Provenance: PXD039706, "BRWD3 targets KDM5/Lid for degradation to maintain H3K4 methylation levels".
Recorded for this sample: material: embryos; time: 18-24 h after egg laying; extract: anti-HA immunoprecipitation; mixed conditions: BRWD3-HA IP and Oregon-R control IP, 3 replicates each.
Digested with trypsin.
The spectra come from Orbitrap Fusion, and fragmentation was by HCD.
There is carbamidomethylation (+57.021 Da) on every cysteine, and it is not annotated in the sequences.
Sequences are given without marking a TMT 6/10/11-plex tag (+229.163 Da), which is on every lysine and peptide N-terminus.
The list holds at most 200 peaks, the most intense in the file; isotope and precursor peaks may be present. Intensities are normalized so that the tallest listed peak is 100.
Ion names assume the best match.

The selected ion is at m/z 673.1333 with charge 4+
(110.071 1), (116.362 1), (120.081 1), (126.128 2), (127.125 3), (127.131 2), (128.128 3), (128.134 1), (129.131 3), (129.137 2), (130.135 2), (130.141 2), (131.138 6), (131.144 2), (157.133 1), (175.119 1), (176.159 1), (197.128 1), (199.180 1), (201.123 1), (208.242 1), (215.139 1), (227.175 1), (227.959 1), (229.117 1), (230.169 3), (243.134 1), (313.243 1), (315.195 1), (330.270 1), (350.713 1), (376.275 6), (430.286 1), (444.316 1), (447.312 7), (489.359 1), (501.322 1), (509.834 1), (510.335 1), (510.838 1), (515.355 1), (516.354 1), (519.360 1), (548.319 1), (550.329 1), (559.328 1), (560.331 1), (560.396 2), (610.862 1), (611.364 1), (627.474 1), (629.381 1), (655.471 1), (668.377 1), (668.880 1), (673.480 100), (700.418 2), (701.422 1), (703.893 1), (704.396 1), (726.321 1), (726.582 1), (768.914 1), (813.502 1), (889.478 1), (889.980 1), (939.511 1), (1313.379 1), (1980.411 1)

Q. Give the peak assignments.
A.
mz,ion
175.119,y(1)+ +R
548.319,y(4)+ +PYL
509.834,y(6)++ +LK
610.862,y(8)++ +SD
668.377,y(9)++ +N(+0.98)
703.893,y(10)++ +A
889.478,y(13)++ +ELE
430.286,b(2)+ +SI
501.322,b(3)+ +A
629.381,b(4)+ +Q
700.418,b(5)+ +A
813.502,b(6)+ +L
230.169,tag ion
126.128,tag reporter
127.125,tag reporter
127.131,tag reporter
128.128,tag reporter
128.134,tag reporter
129.131,tag reporter
129.137,tag reporter
130.135,tag reporter
130.141,tag reporter
131.138,tag reporter
131.144,tag reporter
510.335,y(6)++ M+1
510.838,y(6)++ M+2
611.364,y(8)++ M+1
668.880,y(9)++ M+1
701.422,b(5)+ M+1
704.396,y(10)++ M+1
889.980,y(13)++ M+1

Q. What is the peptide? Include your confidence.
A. {"SIAQALVELEAN(+0.98)SDLKPYLR": "firm, 98%"}

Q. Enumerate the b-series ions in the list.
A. b2, b3, b4, b5 and b6.

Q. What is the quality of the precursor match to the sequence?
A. Against the calculated m/z of 673.1349, the error is -2.3 ppm.

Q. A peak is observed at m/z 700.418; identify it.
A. Ion b(5)+ is the peak at m/z 700.418: the first 5 residues (SIAQA), charge 1+.

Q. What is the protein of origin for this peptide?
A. Small ribosomal subunit protein eS7 (RpS7, Q9VA91), residues 21 to 40; it is shared, with other genes numbering 1.